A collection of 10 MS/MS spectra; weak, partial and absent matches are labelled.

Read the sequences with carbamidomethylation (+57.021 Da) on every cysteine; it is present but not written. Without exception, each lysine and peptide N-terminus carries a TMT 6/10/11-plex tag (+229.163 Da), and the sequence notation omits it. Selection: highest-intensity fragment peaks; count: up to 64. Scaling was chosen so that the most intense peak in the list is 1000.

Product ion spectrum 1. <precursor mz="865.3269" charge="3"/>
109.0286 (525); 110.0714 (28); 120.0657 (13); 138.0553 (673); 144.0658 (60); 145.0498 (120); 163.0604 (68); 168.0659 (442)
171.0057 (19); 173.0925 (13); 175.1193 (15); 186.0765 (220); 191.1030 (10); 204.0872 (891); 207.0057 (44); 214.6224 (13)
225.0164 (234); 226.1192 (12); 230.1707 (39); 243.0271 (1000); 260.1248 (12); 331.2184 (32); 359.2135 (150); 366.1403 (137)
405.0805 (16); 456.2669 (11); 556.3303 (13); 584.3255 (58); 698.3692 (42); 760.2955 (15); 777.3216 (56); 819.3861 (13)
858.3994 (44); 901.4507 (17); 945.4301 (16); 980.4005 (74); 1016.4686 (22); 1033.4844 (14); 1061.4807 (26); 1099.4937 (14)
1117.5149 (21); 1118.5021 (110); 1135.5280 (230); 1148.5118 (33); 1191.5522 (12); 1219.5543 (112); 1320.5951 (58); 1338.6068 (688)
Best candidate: M(ox)S(ph)DPNMEANS(ph)HYGHNDDVR
P(correct): 0.35
Alternatives: M(ox)S(ph)DPNMEANSHY(ph)GHNDDVR (0.15); M(ox)SDPNMEANS(ph)HY(ph)GHNDDVR (0.05)
Assignments for the leading candidate:
175.1193 y1
110.0714 Imm-H
230.1707 cleaved tag

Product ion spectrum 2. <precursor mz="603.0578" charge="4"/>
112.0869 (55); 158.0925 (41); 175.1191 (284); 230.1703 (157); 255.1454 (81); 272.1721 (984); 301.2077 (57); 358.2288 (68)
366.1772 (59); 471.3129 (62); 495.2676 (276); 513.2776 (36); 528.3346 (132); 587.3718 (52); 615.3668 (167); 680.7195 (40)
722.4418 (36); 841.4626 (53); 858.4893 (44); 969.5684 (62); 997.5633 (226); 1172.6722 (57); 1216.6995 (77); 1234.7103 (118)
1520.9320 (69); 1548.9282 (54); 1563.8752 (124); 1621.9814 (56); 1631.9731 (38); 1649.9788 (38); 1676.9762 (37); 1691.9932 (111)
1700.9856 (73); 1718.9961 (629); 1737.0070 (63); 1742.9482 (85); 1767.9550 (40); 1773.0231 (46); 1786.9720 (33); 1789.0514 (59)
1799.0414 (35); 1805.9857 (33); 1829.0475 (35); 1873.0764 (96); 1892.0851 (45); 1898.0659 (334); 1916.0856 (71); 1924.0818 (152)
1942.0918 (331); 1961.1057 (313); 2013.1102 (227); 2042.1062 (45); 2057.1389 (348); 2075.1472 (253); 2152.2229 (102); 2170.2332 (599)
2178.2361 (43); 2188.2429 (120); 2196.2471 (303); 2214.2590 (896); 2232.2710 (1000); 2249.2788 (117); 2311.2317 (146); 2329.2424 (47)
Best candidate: AGLGSPERPPKTS(ph)PGS(ph)PR
P(correct): 0.95
Alternatives: -
Assignments:
175.1191 y1
272.1721 y2
301.2077 b1
358.2288 b2
471.3129 b3
528.3346 b4
615.3668 b5
841.4626 b7
997.5633 b8
1548.9282 b11
1649.9788 b12
158.0925 y1-NH3
255.1454 y2-NH3
495.2676 y5-H3PO4
1631.9731 b12-H2O
1718.9961 b13-H3PO4
1873.0764 b15-H3PO4
587.3718 a5
969.5684 a8
1520.9320 a11
1621.9814 a12
112.0869 Imm-R-NH3
230.1703 cleaved tag

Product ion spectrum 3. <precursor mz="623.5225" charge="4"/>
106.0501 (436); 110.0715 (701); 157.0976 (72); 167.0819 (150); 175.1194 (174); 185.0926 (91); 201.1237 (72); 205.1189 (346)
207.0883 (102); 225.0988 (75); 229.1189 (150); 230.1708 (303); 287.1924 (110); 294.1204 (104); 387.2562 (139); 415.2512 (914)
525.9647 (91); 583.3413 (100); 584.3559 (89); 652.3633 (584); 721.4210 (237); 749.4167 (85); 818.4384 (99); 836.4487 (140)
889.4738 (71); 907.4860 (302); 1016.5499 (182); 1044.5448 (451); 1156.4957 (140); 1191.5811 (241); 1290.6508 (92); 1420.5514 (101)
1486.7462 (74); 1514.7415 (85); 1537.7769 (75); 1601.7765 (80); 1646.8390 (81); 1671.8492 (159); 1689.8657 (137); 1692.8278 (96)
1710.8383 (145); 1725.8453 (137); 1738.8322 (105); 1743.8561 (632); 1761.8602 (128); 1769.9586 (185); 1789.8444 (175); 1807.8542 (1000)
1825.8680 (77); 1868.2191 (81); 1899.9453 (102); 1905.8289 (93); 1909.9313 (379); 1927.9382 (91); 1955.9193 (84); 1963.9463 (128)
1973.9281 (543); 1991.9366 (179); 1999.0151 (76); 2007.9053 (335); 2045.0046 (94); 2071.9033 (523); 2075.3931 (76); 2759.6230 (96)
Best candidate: GQPAS(ph)PSAHM(ox)VSHSHS(ph)PSVVS
P(correct): 0.60
Alternatives: GQPAS(ph)PSAHM(ox)VSHSHSPS(ph)VVS (0.25); GQPAS(ph)PSAHM(ox)VSHS(ph)HSPSVVS (0.05)
Assignments for the leading candidate:
106.0501 y1
205.1189 y2
287.1924 b1
415.2512 b2
583.3413 b4
652.3633 b5-H3PO4
749.4167 b6-H3PO4
836.4487 b7-H3PO4
907.4860 b8-H3PO4
1044.5448 b9-H3PO4
1191.5811 b10-H3PO4
1290.6508 b11-H3PO4
1514.7415 b13-H3PO4
1601.7765 b14-H3PO4
1738.8322 b15-H3PO4
1905.8289 b16-H3PO4
387.2562 a2
110.0715 Imm-H
230.1708 cleaved tag

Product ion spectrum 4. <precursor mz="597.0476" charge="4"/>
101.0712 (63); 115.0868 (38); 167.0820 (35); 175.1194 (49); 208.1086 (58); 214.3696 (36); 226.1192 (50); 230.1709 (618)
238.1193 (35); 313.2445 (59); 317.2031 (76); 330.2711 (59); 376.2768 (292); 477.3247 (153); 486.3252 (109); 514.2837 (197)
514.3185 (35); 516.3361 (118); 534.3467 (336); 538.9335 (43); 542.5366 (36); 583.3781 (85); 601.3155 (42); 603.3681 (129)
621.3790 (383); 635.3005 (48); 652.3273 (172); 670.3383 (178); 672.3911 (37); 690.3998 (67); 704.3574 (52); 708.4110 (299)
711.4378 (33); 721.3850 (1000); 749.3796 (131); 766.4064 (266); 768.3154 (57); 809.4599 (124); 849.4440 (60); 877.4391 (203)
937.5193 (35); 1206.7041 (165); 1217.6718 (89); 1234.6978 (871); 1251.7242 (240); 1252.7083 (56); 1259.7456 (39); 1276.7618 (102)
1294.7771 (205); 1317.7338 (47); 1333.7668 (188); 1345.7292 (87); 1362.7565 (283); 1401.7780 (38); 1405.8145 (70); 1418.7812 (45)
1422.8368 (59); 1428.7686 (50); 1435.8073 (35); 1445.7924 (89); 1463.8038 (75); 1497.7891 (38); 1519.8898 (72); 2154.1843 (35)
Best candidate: SQS(ph)SS(ph)PQKQTSSGTK
P(correct): 0.75
Alternatives: SQSS(ph)S(ph)PQKQTSSGTK (0.20)
Assignments for the leading candidate:
376.2768 y1
477.3247 y2
534.3467 y3
621.3790 y4
708.4110 y5
809.4599 y6
937.5193 y7
1294.7771 y8
1422.8368 y9
1519.8898 y10
317.2031 b1
516.3361 y3-H2O
603.3681 y4-H2O
690.3998 y5-H2O
1276.7618 y8-H2O
1405.8145 y9-NH3
514.2837 b3-H3PO4
601.3155 b4-H3PO4
768.3154 b5-H3PO4
877.4391 b12-H3PO4²⁺
583.3781 int. PQK
711.4378 int. PQKQ
101.0712 Imm-Q
230.1709 cleaved tag

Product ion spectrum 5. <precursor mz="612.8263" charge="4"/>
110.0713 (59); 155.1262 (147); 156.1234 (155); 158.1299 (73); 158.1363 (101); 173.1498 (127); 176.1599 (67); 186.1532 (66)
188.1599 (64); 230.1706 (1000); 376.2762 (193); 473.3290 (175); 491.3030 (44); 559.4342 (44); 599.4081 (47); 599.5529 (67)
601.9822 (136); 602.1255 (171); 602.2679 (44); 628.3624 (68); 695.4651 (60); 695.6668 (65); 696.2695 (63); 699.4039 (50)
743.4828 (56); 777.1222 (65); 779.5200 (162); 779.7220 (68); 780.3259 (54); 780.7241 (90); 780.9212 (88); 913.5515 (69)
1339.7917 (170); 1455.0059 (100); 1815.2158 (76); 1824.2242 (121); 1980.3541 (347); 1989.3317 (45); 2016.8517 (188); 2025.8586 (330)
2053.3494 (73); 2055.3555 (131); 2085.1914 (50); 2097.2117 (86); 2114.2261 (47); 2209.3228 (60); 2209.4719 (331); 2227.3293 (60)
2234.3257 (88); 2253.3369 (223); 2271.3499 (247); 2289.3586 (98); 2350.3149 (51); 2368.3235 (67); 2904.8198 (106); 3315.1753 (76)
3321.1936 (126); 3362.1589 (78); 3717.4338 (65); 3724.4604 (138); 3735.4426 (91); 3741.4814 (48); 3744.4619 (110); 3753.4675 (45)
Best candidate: KSS(ph)TS(ph)PKWAHDK
P(correct): 0.40
Alternatives: KS(ph)STS(ph)PKWAHDK (0.35); KSST(ph)S(ph)PKWAHDK (0.10)
Assignments for the leading candidate:
376.2762 y1
491.3030 y2
628.3624 y3
699.4039 y4
1339.7917 y7
743.4828 b3-H3PO4
559.4342 a1
110.0713 Imm-H
230.1706 cleaved tag

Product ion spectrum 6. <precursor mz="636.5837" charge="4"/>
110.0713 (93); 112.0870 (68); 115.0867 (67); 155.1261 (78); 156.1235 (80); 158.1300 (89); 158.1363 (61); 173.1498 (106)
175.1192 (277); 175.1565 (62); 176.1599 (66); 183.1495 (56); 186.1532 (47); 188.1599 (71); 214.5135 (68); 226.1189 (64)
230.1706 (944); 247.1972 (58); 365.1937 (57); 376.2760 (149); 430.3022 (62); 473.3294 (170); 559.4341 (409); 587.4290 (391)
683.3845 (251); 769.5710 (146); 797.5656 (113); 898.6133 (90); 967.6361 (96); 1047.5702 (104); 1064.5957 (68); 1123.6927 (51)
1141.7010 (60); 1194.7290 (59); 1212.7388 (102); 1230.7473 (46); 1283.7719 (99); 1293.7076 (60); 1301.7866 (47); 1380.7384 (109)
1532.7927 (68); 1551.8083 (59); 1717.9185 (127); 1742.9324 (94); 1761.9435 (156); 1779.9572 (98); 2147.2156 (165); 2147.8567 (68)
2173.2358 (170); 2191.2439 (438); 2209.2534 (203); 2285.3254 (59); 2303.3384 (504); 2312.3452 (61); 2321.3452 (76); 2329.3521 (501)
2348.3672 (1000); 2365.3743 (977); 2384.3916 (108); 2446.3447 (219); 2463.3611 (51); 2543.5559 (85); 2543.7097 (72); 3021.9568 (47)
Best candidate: KPLTS(ph)SSAAPQRPIS(ph)TQR
P(correct): 0.50
Alternatives: KPLTS(ph)SSAAPQRPIST(ph)QR (0.30); KPLTSS(ph)SAAPQRPIS(ph)TQR (0.05); KPLTSS(ph)SAAPQRPIST(ph)QR (0.05)
Assignments for the leading candidate:
175.1192 y1
587.4290 b1
797.5656 b3
898.6133 b4
683.3845 y6-H3PO4
1064.5957 y9-H3PO4
1380.7384 y13-H3PO4
967.6361 b5-H3PO4
1141.7010 b7-H3PO4
1212.7388 b8-H3PO4
1293.7076 b8-NH3
1283.7719 b9-H3PO4
559.4341 a1
769.5710 a3
112.0870 Imm-R-NH3
230.1706 cleaved tag

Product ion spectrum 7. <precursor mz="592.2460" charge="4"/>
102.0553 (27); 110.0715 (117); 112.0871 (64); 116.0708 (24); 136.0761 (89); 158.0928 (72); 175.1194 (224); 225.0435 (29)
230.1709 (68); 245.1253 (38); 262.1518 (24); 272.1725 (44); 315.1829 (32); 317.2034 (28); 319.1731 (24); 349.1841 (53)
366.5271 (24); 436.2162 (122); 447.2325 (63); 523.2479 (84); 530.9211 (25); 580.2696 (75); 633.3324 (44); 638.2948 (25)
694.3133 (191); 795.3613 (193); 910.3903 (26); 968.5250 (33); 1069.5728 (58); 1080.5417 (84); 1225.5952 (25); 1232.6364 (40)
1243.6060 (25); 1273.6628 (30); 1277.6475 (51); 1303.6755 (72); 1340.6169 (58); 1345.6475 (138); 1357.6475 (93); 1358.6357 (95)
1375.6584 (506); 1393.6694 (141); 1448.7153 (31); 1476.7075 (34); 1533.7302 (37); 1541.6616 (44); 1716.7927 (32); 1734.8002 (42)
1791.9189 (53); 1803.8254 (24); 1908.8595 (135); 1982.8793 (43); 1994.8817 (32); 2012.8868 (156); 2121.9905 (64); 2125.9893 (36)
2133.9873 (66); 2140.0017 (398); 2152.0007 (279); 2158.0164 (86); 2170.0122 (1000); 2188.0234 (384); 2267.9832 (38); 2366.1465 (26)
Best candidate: SS(ph)SRGGS(ph)REYDTGGGSSSSR
P(correct): 0.50
Alternatives: SSS(ph)RGGS(ph)REYDTGGGSSSSR (0.30); SS(ph)SRGGSREY(ph)DTGGGSSSSR (0.05); S(ph)SSRGGS(ph)REYDTGGGSSSSR (0.05)
Assignments for the leading candidate:
175.1194 y1
262.1518 y2
349.1841 y3
436.2162 y4
523.2479 y5
580.2696 y6
694.3133 y8
795.3613 y9
910.3903 y10
317.2034 b1
158.0928 y1-NH3
245.1253 y2-NH3
1541.6616 y16-H3PO4
315.1829 b4-H3PO4²⁺
102.0553 Imm-E
112.0871 Imm-R-NH3
136.0761 Imm-Y
230.1709 cleaved tag

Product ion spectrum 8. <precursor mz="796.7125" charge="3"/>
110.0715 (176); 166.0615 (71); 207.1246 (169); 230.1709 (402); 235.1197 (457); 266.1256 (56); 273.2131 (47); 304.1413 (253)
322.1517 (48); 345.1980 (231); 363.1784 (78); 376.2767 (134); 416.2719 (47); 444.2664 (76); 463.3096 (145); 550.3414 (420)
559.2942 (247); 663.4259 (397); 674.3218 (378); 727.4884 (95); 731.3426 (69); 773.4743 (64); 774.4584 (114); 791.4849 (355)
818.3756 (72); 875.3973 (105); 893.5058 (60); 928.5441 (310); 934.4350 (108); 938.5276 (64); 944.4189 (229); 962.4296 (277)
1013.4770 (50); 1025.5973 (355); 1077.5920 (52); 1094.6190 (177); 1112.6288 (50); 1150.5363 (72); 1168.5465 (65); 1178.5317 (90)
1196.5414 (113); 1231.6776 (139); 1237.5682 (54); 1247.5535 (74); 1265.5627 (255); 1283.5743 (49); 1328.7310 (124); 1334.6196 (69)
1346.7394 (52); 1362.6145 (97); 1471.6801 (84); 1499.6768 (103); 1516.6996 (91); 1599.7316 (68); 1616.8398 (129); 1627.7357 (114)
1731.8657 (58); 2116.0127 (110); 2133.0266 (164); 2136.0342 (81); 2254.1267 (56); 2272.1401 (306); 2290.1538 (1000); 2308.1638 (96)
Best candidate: DVDDGSGSPHS(ph)PHQLSSK
P(correct): 0.95
Alternatives: -
Assignments:
376.2767 y1
463.3096 y2
550.3414 y3
663.4259 y4
791.4849 y5
928.5441 y6
1025.5973 y7
345.1980 b1
444.2664 b2
559.2942 b3
674.3218 b4
731.3426 b5
818.3756 b6
875.3973 b7
962.4296 b8
1196.5414 b10
773.4743 y5-H2O
774.4584 y5-NH3
1094.6190 y8-H3PO4
1231.6776 y9-H3PO4
1328.7310 y10-H3PO4
1616.8398 y14-H3PO4
1731.8657 y15-H3PO4
1013.4770 y17-H2O²⁺
944.4189 b8-H2O
1178.5317 b10-H2O
1265.5627 b11-H3PO4
1362.6145 b12-H3PO4
1499.6768 b13-H3PO4
1627.7357 b14-H3PO4
416.2719 a2
934.4350 a8
1168.5465 a10
207.1246 int. PH-CO
235.1197 int. PH
266.1256 int. HQ
304.1413 int. SPH-H2O
322.1517 int. SPH
363.1784 int. PHQ
110.0715 Imm-H
230.1709 cleaved tag

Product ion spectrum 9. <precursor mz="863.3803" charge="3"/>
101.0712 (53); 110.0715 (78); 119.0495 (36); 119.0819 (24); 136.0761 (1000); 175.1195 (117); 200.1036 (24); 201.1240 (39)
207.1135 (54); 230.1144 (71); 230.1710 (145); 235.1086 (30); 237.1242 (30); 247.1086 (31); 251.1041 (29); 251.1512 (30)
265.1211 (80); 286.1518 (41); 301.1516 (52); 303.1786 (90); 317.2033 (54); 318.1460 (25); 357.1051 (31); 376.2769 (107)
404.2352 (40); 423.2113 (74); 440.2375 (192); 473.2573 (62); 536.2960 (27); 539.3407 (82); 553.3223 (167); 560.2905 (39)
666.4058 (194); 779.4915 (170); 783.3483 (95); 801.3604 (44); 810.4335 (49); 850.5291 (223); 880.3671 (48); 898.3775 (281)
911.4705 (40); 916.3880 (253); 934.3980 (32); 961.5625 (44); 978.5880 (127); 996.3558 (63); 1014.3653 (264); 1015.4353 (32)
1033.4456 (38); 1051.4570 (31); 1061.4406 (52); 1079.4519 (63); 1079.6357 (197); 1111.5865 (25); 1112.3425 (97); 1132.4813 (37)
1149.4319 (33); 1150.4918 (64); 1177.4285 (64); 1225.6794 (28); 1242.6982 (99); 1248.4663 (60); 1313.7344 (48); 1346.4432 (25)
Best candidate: SSS(ph)SGS(ph)DDYAYTQALLLHQR
P(correct): 0.70
Alternatives: SSSS(ph)GS(ph)DDYAYTQALLLHQR (0.20)
Assignments for the leading candidate:
175.1195 y1
303.1786 y2
440.2375 y3
553.3223 y4
666.4058 y5
779.4915 y6
850.5291 y7
978.5880 y8
1079.6357 y9
1242.6982 y10
1313.7344 y11
317.2033 b1
404.2352 b2
1112.3425 b8
1346.4432 b10
286.1518 y2-NH3
423.2113 y3-NH3
536.2960 y4-NH3
961.5625 y8-NH3
1225.6794 y10-NH3
473.2573 b3-H3PO4
560.2905 b4-H3PO4
1014.3653 b8-H3PO4
1177.4285 b9-H3PO4
1248.4663 b10-H3PO4
200.1036 int. QA
207.1135 int. YA-CO
230.1144 int. TQ
235.1086 int. YA
237.1242 int. YT-CO
247.1086 int. YT-H2O
251.1512 int. LH
265.1211 int. YT
301.1516 int. TQA
101.0712 Imm-Q
110.0715 Imm-H
136.0761 Imm-Y
230.1710 cleaved tag

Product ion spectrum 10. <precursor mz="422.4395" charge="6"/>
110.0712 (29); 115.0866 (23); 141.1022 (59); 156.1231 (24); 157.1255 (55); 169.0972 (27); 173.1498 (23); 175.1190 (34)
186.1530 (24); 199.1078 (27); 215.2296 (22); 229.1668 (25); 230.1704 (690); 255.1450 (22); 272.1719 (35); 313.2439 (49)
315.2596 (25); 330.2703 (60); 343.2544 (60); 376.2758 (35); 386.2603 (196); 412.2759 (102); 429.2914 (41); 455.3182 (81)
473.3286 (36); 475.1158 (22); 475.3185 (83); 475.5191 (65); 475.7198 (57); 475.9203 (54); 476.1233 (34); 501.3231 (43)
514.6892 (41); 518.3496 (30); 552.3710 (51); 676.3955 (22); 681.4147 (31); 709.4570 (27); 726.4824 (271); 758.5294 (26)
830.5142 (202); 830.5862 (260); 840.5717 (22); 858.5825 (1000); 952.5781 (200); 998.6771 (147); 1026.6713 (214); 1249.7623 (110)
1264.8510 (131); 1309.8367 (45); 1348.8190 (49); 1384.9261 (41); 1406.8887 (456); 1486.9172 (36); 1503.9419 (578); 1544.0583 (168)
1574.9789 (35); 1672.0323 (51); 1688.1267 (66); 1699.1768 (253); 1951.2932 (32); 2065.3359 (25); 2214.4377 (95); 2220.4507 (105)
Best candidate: LSAKPAPPKPEPKPR
P(correct): 0.90
Alternatives: -
Assignments:
175.1190 y1
272.1719 y2
726.4824 y4
952.5781 y6
1309.8367 y7
1406.8887 y8
1503.9419 y9
1574.9789 y10
1672.0323 y11
343.2544 b1
501.3231 b3
858.5825 b4
1026.6713 b6
255.1450 y2-NH3
709.4570 y4-NH3
1486.9172 y9-NH3
412.2759 b2-H2O
840.5717 b4-H2O
315.2596 a1
473.3286 a3
830.5862 a4
998.6771 a6
141.1022 int. PA-CO
169.0972 int. PA
455.3182 int. KP
552.3710 int. PPK
681.4147 int. PKPE
230.1704 cleaved tag

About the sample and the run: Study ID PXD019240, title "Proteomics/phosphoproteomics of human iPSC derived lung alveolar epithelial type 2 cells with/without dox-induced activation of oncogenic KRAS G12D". The sample was obtained from Homo sapiens. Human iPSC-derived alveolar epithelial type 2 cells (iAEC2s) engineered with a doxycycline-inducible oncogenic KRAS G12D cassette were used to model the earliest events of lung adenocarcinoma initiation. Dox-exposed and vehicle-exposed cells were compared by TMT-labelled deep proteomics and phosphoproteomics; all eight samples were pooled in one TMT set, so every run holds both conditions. The enzyme used for digestion was trypsin. Recorded on Q Exactive HF-X. Peaks come from MaxQuant's processed lists, in which most multiply charged fragments are given as 1+.